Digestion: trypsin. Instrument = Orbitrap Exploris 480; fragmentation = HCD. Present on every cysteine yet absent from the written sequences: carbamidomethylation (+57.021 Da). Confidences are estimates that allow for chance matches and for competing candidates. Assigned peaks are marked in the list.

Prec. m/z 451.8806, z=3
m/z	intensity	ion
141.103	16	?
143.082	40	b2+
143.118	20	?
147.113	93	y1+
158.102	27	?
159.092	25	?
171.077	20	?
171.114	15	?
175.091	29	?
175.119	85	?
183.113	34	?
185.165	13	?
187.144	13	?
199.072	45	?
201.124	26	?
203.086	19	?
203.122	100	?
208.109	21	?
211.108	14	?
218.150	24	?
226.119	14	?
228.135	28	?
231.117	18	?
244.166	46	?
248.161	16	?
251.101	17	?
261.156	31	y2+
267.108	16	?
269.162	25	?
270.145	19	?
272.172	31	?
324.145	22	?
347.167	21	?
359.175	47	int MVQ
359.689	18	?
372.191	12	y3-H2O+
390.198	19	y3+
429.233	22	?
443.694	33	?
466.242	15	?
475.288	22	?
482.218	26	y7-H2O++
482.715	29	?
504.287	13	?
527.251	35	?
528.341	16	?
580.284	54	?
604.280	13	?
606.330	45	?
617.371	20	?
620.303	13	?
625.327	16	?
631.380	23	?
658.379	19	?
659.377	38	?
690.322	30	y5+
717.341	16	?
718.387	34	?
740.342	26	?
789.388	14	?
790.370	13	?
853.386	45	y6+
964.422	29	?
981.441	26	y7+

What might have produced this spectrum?
1. AAMVQYYHENK (prob. 99%)

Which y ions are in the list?
y1, y2, y3, y5, y6 and y7.

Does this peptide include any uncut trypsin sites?
No missed sites.

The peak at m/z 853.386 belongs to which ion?
m/z 853.386 is assigned as y6+, that is, the last 6 residues (YYHENK), charge 1+.